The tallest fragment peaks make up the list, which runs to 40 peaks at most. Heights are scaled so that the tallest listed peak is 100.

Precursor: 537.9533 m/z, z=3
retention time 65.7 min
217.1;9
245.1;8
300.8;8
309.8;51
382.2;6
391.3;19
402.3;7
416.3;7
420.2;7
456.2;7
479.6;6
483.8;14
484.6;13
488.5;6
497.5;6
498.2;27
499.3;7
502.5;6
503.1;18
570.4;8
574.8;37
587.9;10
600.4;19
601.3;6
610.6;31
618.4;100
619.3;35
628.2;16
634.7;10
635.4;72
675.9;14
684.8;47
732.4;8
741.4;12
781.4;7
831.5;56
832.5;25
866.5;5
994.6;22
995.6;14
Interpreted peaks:
420.2	y4
618.4	y6
309.8	y6²⁺
781.4	y7
391.3	y7²⁺
634.7	y11²⁺
684.8	y12²⁺
741.4	y13²⁺
245.1	b2
732.4	b6
831.5	b7
416.3	b7²⁺
994.6	b8
498.2	b8²⁺
402.3	y4-H2O
503.1	y5-H2O
600.4	y6-H2O
382.2	y7-H2O²⁺
587.9	b10-H2O²⁺
217.1	a2
619.3	y6+i
832.5	b7+i
995.6	b8+i
Match: MLVKPYVYPTSGKE
Confidence in the match: confident
Precursor error: +0.2 ppm | Explained intensity: 67% | Neutral mass: 1610.838 Da | Residues the ladder does not order: K4-Y6, P9-T10, S11-E14

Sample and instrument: The sample under study is from Schizosaccharomyces pombe OY26. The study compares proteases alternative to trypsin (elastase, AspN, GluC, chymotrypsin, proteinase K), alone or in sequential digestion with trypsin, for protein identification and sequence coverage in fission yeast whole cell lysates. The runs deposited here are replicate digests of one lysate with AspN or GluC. Conditions of this sample: strain: oy26; material: whole cell lysate; extract: in-gel digest with GluC. Proteins were digested with Glu-C. MS2 spectra: CID, acquired on LTQ Orbitrap Elite. Fragment masses are of low resolution, good to about 0.5 m/z.